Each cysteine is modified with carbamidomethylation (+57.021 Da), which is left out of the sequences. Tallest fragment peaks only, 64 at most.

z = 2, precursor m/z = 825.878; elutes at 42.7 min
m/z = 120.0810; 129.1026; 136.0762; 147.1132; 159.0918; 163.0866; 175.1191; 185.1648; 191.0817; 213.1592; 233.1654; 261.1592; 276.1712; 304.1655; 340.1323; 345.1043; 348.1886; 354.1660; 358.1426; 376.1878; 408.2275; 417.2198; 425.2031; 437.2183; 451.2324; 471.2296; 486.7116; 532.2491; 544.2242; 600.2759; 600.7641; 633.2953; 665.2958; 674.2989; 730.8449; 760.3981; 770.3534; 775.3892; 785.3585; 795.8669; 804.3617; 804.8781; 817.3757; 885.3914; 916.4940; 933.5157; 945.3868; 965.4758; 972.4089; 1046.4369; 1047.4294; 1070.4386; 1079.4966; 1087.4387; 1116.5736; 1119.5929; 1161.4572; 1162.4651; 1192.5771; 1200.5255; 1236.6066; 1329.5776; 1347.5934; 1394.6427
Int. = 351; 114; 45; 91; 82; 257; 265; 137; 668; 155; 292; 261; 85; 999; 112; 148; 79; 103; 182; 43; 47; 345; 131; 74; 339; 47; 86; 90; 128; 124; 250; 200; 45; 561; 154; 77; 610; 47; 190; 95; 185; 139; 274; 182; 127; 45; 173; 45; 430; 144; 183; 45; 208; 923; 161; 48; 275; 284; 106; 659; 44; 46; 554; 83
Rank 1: (carb)-FIFIDSDHTDNQR
Est. probability: 99%
Lower-ranked matches: none
Share of listed intensity explained: 68% | Cleavages seen: 11 of 12 | Protein match: Protein disulfide-isomerase (P4HB, P07237) | Protein positions: 288-300 | Taxon: Homo sapiens | Observed mass: 1649.741 Da | Residues the ladder does not order: N11-Q12
Ions assigned: {"imm F": 120.0810, "a1": 163.0866, "y1": 175.1191, "b1": 191.0817, "internal IF-CO": 233.1654, "internal IF": 261.1592, "a2": 276.1712, "b2": 304.1655, "internal FID": 376.1878, "y3": 417.2198, "b3": 451.2324, "y8(2+)": 486.7116, "y4": 532.2491, "y9(2+)": 544.2242, "y10(2+)": 600.7641, "y5": 633.2953, "y11-H2O(2+)": 665.2958, "y11(2+)": 674.2989, "y12(2+)": 730.8449, "y6": 770.3534, "parent-NH3(2+)": 817.3757, "y7": 885.3914, "y8": 972.4089, "y9": 1087.4387, "y10": 1200.5255, "y11-H2O": 1329.5776, "y11": 1347.5934}

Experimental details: The sample was sourced from Homo sapiens. Conditions of this sample: run type: fraction series; strain: Hep3B; material: cells; health: hepatocellular carcinoma; method: Q Exactive, data-dependent LC-MS/MS; fraction: fraction 6. The fragments were produced by HCD.